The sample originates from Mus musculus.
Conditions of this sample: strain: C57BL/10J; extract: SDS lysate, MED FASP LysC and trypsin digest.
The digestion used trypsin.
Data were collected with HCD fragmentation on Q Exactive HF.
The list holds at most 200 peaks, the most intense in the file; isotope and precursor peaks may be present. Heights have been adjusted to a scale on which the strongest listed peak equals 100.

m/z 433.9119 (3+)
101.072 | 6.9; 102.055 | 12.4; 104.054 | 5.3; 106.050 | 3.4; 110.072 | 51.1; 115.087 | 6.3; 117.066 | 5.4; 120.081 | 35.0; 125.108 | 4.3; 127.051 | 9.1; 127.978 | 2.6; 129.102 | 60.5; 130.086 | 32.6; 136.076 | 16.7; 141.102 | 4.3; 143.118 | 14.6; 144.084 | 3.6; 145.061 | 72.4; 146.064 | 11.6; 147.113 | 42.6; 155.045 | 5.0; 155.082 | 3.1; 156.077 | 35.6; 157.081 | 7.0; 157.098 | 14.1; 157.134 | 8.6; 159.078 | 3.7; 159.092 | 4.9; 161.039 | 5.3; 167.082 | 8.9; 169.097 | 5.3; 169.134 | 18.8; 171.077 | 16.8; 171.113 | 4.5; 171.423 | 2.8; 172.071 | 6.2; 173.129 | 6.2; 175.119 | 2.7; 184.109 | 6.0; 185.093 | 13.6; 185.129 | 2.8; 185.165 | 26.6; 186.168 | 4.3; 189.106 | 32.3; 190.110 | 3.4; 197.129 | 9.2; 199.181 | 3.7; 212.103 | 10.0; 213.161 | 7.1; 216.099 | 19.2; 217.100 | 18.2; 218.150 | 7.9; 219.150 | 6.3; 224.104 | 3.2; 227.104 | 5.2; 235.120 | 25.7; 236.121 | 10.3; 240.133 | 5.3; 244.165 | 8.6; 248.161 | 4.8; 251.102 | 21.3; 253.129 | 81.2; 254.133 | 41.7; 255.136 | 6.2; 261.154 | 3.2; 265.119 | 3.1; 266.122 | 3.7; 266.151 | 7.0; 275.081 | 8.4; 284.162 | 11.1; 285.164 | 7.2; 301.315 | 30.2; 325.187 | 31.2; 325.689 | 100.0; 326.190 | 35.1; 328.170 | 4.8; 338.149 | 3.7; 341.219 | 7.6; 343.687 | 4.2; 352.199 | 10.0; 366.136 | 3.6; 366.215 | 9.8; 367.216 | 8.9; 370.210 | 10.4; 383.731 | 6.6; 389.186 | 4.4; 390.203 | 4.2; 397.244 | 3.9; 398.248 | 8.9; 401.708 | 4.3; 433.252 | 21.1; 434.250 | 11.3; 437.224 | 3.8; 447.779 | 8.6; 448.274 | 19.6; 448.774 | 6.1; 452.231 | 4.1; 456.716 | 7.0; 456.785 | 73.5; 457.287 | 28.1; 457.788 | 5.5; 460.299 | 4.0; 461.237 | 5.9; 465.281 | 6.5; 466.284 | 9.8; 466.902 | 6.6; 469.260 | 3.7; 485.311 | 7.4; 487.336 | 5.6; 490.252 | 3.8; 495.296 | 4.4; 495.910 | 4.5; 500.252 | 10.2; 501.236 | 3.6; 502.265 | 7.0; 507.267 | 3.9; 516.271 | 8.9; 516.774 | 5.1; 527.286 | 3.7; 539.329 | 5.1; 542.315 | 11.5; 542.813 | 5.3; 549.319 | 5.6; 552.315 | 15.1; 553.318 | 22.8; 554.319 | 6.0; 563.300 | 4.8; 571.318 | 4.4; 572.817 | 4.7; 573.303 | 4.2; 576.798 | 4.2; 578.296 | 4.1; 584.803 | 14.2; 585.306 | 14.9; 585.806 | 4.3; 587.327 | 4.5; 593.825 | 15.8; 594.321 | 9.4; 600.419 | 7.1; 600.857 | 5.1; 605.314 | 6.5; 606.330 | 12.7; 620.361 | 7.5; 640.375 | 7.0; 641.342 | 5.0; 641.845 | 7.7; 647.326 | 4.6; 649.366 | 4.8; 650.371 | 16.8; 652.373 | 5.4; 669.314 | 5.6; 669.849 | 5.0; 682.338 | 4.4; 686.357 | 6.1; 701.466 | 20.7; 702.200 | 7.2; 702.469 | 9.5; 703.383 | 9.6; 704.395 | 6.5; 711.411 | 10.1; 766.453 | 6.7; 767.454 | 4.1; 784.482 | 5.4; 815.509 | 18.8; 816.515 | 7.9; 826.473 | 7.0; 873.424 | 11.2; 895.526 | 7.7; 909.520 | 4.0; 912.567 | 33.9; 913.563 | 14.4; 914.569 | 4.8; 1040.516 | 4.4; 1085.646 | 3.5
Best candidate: LCGNPNTLRLAK
Est. probability: 99%
Mass error: +0.8 ppm
Matched intensity: 25%
Backbone bonds with an ion: 9 of 11
Taxon: Mus musculus
Residues whose order the peaks leave open: G3-N4, R9-L10
Peak identities:
m/z 147.113: y1
m/z 218.150: y2
m/z 487.336: y4
m/z 600.419: y5
m/z 701.466: y6
m/z 815.509: y7
m/z 912.567: y8
m/z 456.785: y8²⁺
m/z 542.315: y10²⁺
m/z 593.825: y11²⁺
m/z 129.102: y1-H2O
m/z 130.086: y1-NH3
m/z 447.779: y8-H2O²⁺
m/z 448.274: y8-NH3²⁺
m/z 585.306: y11-NH3²⁺
m/z 189.106: a2
m/z 275.081: internal CGN
m/z 190.110: a2 13C
m/z 448.774: y8-NH3²⁺ 13C
m/z 457.287: y8²⁺ 13C
m/z 457.788: y8²⁺ 13C2
m/z 542.813: y10²⁺ 13C
m/z 585.806: y11-NH3²⁺ 13C
m/z 702.469: y6 13C
m/z 816.515: y7 13C
m/z 913.563: y8 13C
m/z 914.569: y8 13C2
Probably mixed in: SGAPSVLPH, charge 2, m/z 432.73; its peaks: b2 145.061, y1 156.077, b3 216.099, y2 253.129, y3 366.215, y4 465.281, y5 552.315, y6 649.366